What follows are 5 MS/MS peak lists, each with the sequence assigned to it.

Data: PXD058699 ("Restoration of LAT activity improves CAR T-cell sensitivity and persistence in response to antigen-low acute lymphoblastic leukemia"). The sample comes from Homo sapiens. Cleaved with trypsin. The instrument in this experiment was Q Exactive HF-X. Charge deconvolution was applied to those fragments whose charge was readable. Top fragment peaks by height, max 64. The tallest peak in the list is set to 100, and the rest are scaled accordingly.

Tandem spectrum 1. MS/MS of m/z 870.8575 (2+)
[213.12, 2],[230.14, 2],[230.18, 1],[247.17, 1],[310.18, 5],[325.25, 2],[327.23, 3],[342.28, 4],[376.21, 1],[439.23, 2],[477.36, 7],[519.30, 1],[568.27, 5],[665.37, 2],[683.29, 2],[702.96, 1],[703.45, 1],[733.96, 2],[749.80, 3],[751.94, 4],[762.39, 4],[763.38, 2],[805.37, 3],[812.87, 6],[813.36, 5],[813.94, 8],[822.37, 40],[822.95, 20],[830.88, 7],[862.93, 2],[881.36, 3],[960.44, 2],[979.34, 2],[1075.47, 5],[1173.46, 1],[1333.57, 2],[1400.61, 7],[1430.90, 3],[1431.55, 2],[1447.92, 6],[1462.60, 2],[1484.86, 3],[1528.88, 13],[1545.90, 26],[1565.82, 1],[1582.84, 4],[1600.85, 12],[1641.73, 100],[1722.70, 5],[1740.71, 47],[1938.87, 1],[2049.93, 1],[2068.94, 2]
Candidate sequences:
* LEGGR(+6)QDS(ph)EDEEER(+6) (0.90)
Chemical formula: C51[13C]12H102N21O34P
Intensity explained: 23%
Source protein: Polycomb group RING finger protein 6 (PCGF6, Q9BYE7)
Assignments:
[213.12, 2] <n/a>,[230.14, 2] <n/a>,[230.18, 1] <n/a>,[247.17, 1] <n/a>,[310.18, 5] <y2>,[325.25, 2] <n/a>,[327.23, 3] <n/a>,[342.28, 4] <n/a>,[376.21, 1] <n/a>,[439.23, 2] <y3>,[477.36, 7] <n/a>,[519.30, 1] <b5>,[568.27, 5] <y4>,[665.37, 2] <n/a>,[683.29, 2] <y5>,[702.96, 1] <n/a>,[703.45, 1] <n/a>,[733.96, 2] <n/a>,[749.80, 3] <y12^2+>,[751.94, 4] <n/a>,[762.39, 4] <b7>,[763.38, 2] <n/a>,[805.37, 3] <n/a>,[812.87, 6] <n/a>,[813.36, 5] <n/a>,[813.94, 8] <n/a>,[822.37, 40] <n/a>,[822.95, 20] <n/a>,[830.88, 7] <n/a>,[862.93, 2] <n/a>,[881.36, 3] <y7-H3PO4>,[960.44, 2] <n/a>,[979.34, 2] <y7>,[1075.47, 5] <b10-H3PO4>,[1173.46, 1] <b10>,[1333.57, 2] <b12-H3PO4>,[1400.61, 7] <y12-H3PO4>,[1430.90, 3] <n/a>,[1431.55, 2] <b12>,[1447.92, 6] <n/a>,[1462.60, 2] <b13-H3PO4>,[1484.86, 3] <n/a>,[1528.88, 13] <n/a>,[1545.90, 26] <n/a>,[1565.82, 1] <n/a>,[1582.84, 4] <n/a>,[1600.85, 12] <n/a>,[1641.73, 100] <n/a>,[1722.70, 5] <n/a>,[1740.71, 47] <p>,[1938.87, 1] <n/a>,[2049.93, 1] <n/a>,[2068.94, 2] <n/a>

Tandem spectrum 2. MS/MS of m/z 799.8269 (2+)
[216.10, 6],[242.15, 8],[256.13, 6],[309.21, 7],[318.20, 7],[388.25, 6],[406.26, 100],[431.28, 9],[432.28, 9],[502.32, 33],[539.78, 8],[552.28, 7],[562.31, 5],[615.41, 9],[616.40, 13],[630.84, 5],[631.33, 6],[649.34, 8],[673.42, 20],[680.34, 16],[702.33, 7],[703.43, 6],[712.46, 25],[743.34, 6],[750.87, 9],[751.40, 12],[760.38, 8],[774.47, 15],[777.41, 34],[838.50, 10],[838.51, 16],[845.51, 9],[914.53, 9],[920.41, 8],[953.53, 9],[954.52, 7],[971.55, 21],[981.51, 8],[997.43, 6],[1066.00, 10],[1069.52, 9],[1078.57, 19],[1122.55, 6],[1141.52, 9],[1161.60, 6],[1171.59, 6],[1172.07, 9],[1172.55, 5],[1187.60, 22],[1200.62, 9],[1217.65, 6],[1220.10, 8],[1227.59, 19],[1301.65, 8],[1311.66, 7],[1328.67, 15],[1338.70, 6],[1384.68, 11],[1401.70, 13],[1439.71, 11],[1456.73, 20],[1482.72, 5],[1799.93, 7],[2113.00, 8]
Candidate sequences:
* TNS(ph)M(ox)GS(ph)ATGPLPGTK(+4) (0.90)
* T(ph)NSM(ox)GS(ph)ATGPLPGTK(+4) (0.10)
These differ only in where the modification sits.
Chemical formula: C58H97[2H]4N17O29P2S
Intensity explained: 32%
Source protein: Zinc finger protein 609 (ZNF609, O15014)
Assignments (top candidate):
[216.10, 6] <b2>,[242.15, 8] <n/a>,[256.13, 6] <n/a>,[309.21, 7] <y3>,[318.20, 7] <n/a>,[388.25, 6] <y4-H2O>,[406.26, 100] <y4>,[431.28, 9] <n/a>,[432.28, 9] <n/a>,[502.32, 33] <y5-NH3>,[539.78, 8] <n/a>,[552.28, 7] <n/a>,[562.31, 5] <n/a>,[615.41, 9] <n/a>,[616.40, 13] <y6>,[630.84, 5] <n/a>,[631.33, 6] <n/a>,[649.34, 8] <n/a>,[673.42, 20] <y7>,[680.34, 16] <n/a>,[702.33, 7] <n/a>,[703.43, 6] <n/a>,[712.46, 25] <n/a>,[743.34, 6] <n/a>,[750.87, 9] <n/a>,[751.40, 12] <n/a>,[760.38, 8] <n/a>,[774.47, 15] <y8>,[777.41, 34] <n/a>,[838.50, 10] <n/a>,[838.51, 16] <n/a>,[845.51, 9] <y9>,[914.53, 9] <y10-H3PO4>,[920.41, 8] <n/a>,[953.53, 9] <n/a>,[954.52, 7] <n/a>,[971.55, 21] <y11-H3PO4>,[981.51, 8] <n/a>,[997.43, 6] <n/a>,[1066.00, 10] <n/a>,[1069.52, 9] <y11>,[1078.57, 19] <n/a>,[1122.55, 6] <n/a>,[1141.52, 9] <n/a>,[1161.60, 6] <n/a>,[1171.59, 6] <n/a>,[1172.07, 9] <n/a>,[1172.55, 5] <n/a>,[1187.60, 22] <n/a>,[1200.62, 9] <n/a>,[1217.65, 6] <n/a>,[1220.10, 8] <n/a>,[1227.59, 19] <n/a>,[1301.65, 8] <n/a>,[1311.66, 7] <n/a>,[1328.67, 15] <n/a>,[1338.70, 6] <n/a>,[1384.68, 11] <n/a>,[1401.70, 13] <n/a>,[1439.71, 11] <n/a>,[1456.73, 20] <n/a>,[1482.72, 5] <n/a>,[1799.93, 7] <n/a>,[2113.00, 8] <n/a>

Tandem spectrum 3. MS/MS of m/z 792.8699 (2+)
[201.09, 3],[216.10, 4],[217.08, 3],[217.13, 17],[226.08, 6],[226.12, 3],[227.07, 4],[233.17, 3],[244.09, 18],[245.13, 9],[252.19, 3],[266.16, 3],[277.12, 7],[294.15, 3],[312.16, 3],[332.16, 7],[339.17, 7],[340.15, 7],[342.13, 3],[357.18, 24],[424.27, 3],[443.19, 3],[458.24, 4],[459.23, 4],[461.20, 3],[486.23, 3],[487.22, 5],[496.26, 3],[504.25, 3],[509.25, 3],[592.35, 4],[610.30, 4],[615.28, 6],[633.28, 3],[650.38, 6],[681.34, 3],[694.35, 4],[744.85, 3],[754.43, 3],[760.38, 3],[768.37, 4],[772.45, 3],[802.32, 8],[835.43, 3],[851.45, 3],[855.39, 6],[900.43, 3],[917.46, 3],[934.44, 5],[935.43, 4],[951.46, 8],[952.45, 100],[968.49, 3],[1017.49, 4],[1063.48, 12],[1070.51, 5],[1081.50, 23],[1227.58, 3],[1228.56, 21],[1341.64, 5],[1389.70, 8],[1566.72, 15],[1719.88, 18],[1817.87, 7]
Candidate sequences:
* QDLFEPSSANTEDK(+4) (0.99)
Chemical formula: C66H97[2H]4N17O28
Intensity explained: 61%
Source protein: Serine/threonine-protein phosphatase 6 regulatory subunit 3 (PPP6R3, Q5H9R7)
Assignments:
[201.09, 3] <n/a>,[216.10, 4] <a2>,[217.08, 3] <n/a>,[217.13, 17] <n/a>,[226.08, 6] <b2-H2O>,[226.12, 3] <n/a>,[227.07, 4] <b2-NH3>,[233.17, 3] <n/a>,[244.09, 18] <b2>,[245.13, 9] <n/a>,[252.19, 3] <n/a>,[266.16, 3] <y2>,[277.12, 7] <internal FE>,[294.15, 3] <n/a>,[312.16, 3] <n/a>,[332.16, 7] <n/a>,[339.17, 7] <b3-H2O>,[340.15, 7] <b3-NH3>,[342.13, 3] <n/a>,[357.18, 24] <b3>,[424.27, 3] <n/a>,[443.19, 3] <n/a>,[458.24, 4] <n/a>,[459.23, 4] <n/a>,[461.20, 3] <internal FEPS>,[486.23, 3] <b4-H2O>,[487.22, 5] <b4-NH3>,[496.26, 3] <y4>,[504.25, 3] <b4>,[509.25, 3] <n/a>,[592.35, 4] <n/a>,[610.30, 4] <y5>,[615.28, 6] <b5-H2O>,[633.28, 3] <b5>,[650.38, 6] <n/a>,[681.34, 3] <y6>,[694.35, 4] <n/a>,[744.85, 3] <n/a>,[754.43, 3] <n/a>,[760.38, 3] <n/a>,[768.37, 4] <y7>,[772.45, 3] <n/a>,[802.32, 8] <n/a>,[835.43, 3] <n/a>,[851.45, 3] <n/a>,[855.39, 6] <y8>,[900.43, 3] <n/a>,[917.46, 3] <n/a>,[934.44, 5] <y9-H2O>,[935.43, 4] <y9-NH3>,[951.46, 8] <n/a>,[952.45, 100] <y9>,[968.49, 3] <n/a>,[1017.49, 4] <n/a>,[1063.48, 12] <y10-H2O>,[1070.51, 5] <n/a>,[1081.50, 23] <y10>,[1227.58, 3] <n/a>,[1228.56, 21] <y11>,[1341.64, 5] <y12>,[1389.70, 8] <n/a>,[1566.72, 15] <n/a>,[1719.88, 18] <n/a>,[1817.87, 7] <n/a>

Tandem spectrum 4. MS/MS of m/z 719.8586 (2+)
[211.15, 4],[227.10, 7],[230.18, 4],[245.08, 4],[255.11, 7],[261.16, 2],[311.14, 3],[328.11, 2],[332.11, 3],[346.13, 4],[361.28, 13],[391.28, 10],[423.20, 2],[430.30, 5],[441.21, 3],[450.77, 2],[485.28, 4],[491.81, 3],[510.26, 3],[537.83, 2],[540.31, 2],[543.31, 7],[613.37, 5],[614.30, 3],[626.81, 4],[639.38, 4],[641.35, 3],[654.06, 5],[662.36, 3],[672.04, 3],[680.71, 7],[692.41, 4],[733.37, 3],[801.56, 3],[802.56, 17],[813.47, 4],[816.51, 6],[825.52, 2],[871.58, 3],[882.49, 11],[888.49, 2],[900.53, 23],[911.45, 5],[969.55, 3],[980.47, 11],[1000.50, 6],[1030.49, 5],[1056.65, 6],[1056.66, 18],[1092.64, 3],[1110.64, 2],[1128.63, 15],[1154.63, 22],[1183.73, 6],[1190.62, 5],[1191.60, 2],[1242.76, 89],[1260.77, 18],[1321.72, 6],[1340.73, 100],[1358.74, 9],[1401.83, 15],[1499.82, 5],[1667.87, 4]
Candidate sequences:
* SVGQS(ph)PLR(+6)S(ph)PLK(+4) (0.99)
Chemical formula: C49[13C]6H95[2H]4N17O23P2
Intensity explained: 21%
Source protein: Bridge-like lipid transfer protein family member 1 (BLTP1, Q2LD37)
Assignments:
[211.15, 4] <n/a>,[227.10, 7] <n/a>,[230.18, 4] <n/a>,[245.08, 4] <n/a>,[255.11, 7] <n/a>,[261.16, 2] <n/a>,[311.14, 3] <n/a>,[328.11, 2] <n/a>,[332.11, 3] <n/a>,[346.13, 4] <n/a>,[361.28, 13] <y3>,[391.28, 10] <n/a>,[423.20, 2] <n/a>,[430.30, 5] <y4-H3PO4>,[441.21, 3] <b5-H3PO4>,[450.77, 2] <y7^2+>,[485.28, 4] <y8-H3PO4^2+>,[491.81, 3] <n/a>,[510.26, 3] <y4-H2O>,[537.83, 2] <n/a>,[540.31, 2] <n/a>,[543.31, 7] <n/a>,[613.37, 5] <n/a>,[614.30, 3] <n/a>,[626.81, 4] <y10^2+>,[639.38, 4] <n/a>,[641.35, 3] <n/a>,[654.06, 5] <n/a>,[662.36, 3] <n/a>,[672.04, 3] <n/a>,[680.71, 7] <n/a>,[692.41, 4] <n/a>,[733.37, 3] <n/a>,[801.56, 3] <n/a>,[802.56, 17] <y7-H3PO4>,[813.47, 4] <b8-H3PO4>,[816.51, 6] <n/a>,[825.52, 2] <n/a>,[871.58, 3] <n/a>,[882.49, 11] <n/a>,[888.49, 2] <n/a>,[900.53, 23] <y7>,[911.45, 5] <b8>,[969.55, 3] <y8-H3PO4>,[980.47, 11] <b9-H3PO4>,[1000.50, 6] <n/a>,[1030.49, 5] <n/a>,[1056.65, 6] <n/a>,[1056.66, 18] <n/a>,[1092.64, 3] <n/a>,[1110.64, 2] <n/a>,[1128.63, 15] <n/a>,[1154.63, 22] <y10-H3PO4>,[1183.73, 6] <n/a>,[1190.62, 5] <n/a>,[1191.60, 2] <n/a>,[1242.76, 89] <n/a>,[1260.77, 18] <n/a>,[1321.72, 6] <n/a>,[1340.73, 100] <n/a>,[1358.74, 9] <n/a>,[1401.83, 15] <n/a>,[1499.82, 5] <n/a>,[1667.87, 4] <n/a>

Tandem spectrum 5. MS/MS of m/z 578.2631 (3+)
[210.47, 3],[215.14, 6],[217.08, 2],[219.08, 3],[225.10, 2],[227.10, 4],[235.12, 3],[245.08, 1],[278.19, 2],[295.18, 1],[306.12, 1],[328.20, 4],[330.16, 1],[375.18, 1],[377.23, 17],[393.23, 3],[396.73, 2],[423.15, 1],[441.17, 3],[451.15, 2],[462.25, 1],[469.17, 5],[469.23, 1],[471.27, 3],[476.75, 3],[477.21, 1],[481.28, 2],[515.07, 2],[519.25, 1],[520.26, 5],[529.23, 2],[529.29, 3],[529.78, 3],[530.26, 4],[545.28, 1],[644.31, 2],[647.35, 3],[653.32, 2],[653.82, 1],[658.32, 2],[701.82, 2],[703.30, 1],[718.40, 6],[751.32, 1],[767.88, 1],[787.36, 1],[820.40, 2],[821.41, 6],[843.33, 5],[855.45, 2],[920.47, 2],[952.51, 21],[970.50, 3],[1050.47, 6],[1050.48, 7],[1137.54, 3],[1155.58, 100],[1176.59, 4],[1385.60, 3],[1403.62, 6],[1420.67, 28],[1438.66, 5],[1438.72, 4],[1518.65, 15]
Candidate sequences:
* TLDESHPHAS(ph)PSVNR(+6) (0.95)
* TLDESHPHASPS(ph)VNR(+6) (0.05)
These differ only in where the modification sits.
Chemical formula: C62[13C]6H108N23O28P
Intensity explained: 34%
Source protein: Zinc finger and BTB domain-containing protein 49 (ZBTB49, Q6ZSB9)
Assignments (top candidate):
[210.47, 3] <n/a>,[215.14, 6] <b2>,[217.08, 2] <n/a>,[219.08, 3] <n/a>,[225.10, 2] <n/a>,[227.10, 4] <n/a>,[235.12, 3] <n/a>,[245.08, 1] <n/a>,[278.19, 2] <n/a>,[295.18, 1] <y2>,[306.12, 1] <n/a>,[328.20, 4] <n/a>,[330.16, 1] <b3>,[375.18, 1] <n/a>,[377.23, 17] <n/a>,[393.23, 3] <n/a>,[396.73, 2] <n/a>,[423.15, 1] <n/a>,[441.17, 3] <n/a>,[451.15, 2] <n/a>,[462.25, 1] <n/a>,[469.17, 5] <internal DESH>,[469.23, 1] <n/a>,[471.27, 3] <n/a>,[476.75, 3] <y9-H3PO4^2+>,[477.21, 1] <n/a>,[481.28, 2] <y4>,[515.07, 2] <n/a>,[519.25, 1] <n/a>,[520.26, 5] <n/a>,[529.23, 2] <n/a>,[529.29, 3] <n/a>,[529.78, 3] <n/a>,[530.26, 4] <n/a>,[545.28, 1] <y10-H3PO4^2+>,[644.31, 2] <n/a>,[647.35, 3] <y6-H3PO4>,[653.32, 2] <y12-H3PO4^2+>,[653.82, 1] <n/a>,[658.32, 2] <n/a>,[701.82, 2] <n/a>,[703.30, 1] <n/a>,[718.40, 6] <y7-H3PO4>,[751.32, 1] <y13-NH3^2+>,[767.88, 1] <n/a>,[787.36, 1] <n/a>,[820.40, 2] <n/a>,[821.41, 6] <n/a>,[843.33, 5] <n/a>,[855.45, 2] <y8-H3PO4>,[920.47, 2] <n/a>,[952.51, 21] <y9-H3PO4>,[970.50, 3] <n/a>,[1050.47, 6] <n/a>,[1050.48, 7] <y9>,[1137.54, 3] <n/a>,[1155.58, 100] <n/a>,[1176.59, 4] <y11-H3PO4>,[1385.60, 3] <y12-H2O>,[1403.62, 6] <y12>,[1420.67, 28] <y13-H3PO4>,[1438.66, 5] <n/a>,[1438.72, 4] <n/a>,[1518.65, 15] <y13>